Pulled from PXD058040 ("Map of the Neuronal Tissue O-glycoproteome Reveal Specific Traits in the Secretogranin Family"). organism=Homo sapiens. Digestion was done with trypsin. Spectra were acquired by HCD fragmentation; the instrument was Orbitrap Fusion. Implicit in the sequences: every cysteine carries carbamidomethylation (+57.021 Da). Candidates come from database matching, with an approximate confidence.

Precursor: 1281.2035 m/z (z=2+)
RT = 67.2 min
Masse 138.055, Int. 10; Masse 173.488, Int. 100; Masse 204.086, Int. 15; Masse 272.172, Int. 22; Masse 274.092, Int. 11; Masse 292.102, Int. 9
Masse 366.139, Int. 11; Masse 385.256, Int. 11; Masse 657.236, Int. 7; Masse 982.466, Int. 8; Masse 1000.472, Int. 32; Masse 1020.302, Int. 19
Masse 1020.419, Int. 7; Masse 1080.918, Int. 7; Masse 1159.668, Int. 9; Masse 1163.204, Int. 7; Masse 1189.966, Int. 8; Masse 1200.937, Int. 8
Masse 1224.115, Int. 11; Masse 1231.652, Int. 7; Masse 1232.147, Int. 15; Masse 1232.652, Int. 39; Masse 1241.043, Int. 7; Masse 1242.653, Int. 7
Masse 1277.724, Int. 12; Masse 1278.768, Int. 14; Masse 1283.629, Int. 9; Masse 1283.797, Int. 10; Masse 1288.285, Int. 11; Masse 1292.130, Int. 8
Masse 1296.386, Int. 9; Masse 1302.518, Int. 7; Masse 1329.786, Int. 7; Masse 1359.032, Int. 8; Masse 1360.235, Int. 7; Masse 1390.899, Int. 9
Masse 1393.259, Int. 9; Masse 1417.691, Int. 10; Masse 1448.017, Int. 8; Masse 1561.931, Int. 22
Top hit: EALTQAEAWPSVPTDLLQLLLPR
Confidence in the match: 60%
Could also be: none in contention
Measured neutral mass: 2560.392 Da
Explained peaks: 272.172 is y2 | 385.256 is y3 | 982.466 is b9-H2O | 1000.472 is b9 | 1278.768 is y11 | 1283.629 is b12 | 1561.931 is y14